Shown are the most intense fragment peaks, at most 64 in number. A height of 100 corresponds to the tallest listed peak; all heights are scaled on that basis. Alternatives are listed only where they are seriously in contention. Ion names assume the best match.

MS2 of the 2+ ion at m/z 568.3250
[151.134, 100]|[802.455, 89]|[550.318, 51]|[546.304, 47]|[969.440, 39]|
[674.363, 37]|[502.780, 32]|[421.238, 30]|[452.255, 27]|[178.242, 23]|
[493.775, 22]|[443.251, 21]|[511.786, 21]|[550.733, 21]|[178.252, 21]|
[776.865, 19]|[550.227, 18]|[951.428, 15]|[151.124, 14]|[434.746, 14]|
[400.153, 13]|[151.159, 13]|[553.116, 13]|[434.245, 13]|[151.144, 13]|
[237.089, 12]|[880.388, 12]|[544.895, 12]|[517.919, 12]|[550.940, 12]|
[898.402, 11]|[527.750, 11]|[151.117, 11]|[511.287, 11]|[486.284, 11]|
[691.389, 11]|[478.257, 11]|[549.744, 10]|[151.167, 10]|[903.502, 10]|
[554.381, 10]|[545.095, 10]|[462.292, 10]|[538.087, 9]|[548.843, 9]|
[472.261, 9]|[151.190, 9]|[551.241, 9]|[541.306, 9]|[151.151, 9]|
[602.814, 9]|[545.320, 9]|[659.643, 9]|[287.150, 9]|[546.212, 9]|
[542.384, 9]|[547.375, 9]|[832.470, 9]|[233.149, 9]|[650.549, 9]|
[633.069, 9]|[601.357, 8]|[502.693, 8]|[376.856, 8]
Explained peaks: b(6) (802.455), b(4) (546.304), b(5) (674.363), b(8)²⁺ (502.780), b(7)²⁺ (452.255), b(8)-H2O²⁺ (493.775), b(7)-H2O²⁺ (443.251), y(8)-NH3²⁺ (486.284), b(7) (903.502), y(4) (462.292), b(2)-NH3 (287.150), y(7) (832.470), y(2) (233.149)
Leading candidate: FRIEQKTTL
ID confidence: 99%
Competing matches: nothing close
Elemental formula: C51H86N14O15 | Calculated mass: 1134.6397 Da | Mass error: -3.7 ppm | Intensity explained: 30% | Bonds covered: 6 of 8 | Species: Homo sapiens | Precursor neutral mass: 1134.635 Da

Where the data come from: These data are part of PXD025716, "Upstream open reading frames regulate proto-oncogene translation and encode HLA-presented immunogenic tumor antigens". The sample was taken from Homo sapiens. The sample: material: CD34-enriched hematopoietic progenitor cells from mobilized blood; clinical group: benign (no hematological malignancy); extract: HLA class I peptides (W6/32 immunoaffinity); method: nano-LC-MS/MS, Orbitrap Fusion Lumos, CID, positive. No protease was added before measurement. Dissociation method: CID.